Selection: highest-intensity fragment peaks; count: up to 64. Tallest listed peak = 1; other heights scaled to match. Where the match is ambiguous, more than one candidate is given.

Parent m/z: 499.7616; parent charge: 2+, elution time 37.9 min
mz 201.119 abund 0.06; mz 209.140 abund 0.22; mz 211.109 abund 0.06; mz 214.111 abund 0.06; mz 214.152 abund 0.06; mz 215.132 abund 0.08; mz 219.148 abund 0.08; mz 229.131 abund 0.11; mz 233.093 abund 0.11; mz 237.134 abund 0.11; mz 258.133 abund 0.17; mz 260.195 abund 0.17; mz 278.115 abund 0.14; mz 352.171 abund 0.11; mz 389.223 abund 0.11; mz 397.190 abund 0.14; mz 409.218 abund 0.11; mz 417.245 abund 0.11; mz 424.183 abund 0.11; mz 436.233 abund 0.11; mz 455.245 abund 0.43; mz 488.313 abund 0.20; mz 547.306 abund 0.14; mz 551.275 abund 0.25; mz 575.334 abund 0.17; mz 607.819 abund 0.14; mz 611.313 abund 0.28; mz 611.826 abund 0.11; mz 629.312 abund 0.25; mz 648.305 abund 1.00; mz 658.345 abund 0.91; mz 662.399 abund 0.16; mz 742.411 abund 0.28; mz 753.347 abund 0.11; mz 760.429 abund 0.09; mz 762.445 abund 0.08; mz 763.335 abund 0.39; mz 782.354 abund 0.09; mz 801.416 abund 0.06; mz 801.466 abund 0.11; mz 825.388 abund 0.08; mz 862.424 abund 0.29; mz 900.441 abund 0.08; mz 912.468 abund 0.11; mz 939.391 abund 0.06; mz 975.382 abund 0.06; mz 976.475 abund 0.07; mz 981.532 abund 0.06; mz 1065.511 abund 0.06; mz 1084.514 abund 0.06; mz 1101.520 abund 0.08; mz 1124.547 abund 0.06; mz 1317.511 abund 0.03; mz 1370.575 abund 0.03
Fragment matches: 260.195 y2+, 424.183 b5+, 488.313 y4+, 575.334 y5+, 742.411 y7-NH3+
First choice: [Gln->pyro-Glu]-QAGPSSVELK [90%]
Chemical formula: C43H71N11O16
Calculated monoisotopic mass: 997.5080 Da
Error: +0.6 ppm
Bonds covered: 3 of 9
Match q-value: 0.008
Measured neutral mass: 997.509 Da

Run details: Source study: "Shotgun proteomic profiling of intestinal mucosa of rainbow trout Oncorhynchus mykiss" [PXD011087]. In terms of species, the sample is from Oncorhynchus mykiss. Digestion: trypsin. Measured on TripleTOF 5600.